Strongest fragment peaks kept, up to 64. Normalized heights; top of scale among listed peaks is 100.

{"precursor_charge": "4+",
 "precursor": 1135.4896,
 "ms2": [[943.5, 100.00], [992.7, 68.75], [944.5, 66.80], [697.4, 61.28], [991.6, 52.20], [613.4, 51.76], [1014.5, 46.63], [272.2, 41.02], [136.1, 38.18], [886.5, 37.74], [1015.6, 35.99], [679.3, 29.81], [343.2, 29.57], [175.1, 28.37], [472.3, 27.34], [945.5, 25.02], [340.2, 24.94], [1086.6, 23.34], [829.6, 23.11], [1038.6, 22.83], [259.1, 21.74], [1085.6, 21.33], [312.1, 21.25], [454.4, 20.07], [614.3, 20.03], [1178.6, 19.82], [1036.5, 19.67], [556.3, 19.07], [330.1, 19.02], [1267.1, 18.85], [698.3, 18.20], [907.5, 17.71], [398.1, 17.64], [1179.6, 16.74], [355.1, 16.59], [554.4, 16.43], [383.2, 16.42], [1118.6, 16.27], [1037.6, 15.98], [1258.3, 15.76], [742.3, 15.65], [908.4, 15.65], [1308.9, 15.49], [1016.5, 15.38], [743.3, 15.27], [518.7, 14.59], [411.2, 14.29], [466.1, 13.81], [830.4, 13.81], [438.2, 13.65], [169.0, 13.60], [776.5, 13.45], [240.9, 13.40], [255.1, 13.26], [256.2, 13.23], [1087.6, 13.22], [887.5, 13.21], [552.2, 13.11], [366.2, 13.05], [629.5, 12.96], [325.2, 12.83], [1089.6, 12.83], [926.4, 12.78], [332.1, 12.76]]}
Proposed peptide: unassigned
Precursor neutral mass: 4537.929 Da

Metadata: Organism: Mus musculus. Instrument of acquisition: Orbitrap Fusion Lumos. Fragment tolerance: 0.5 m/z.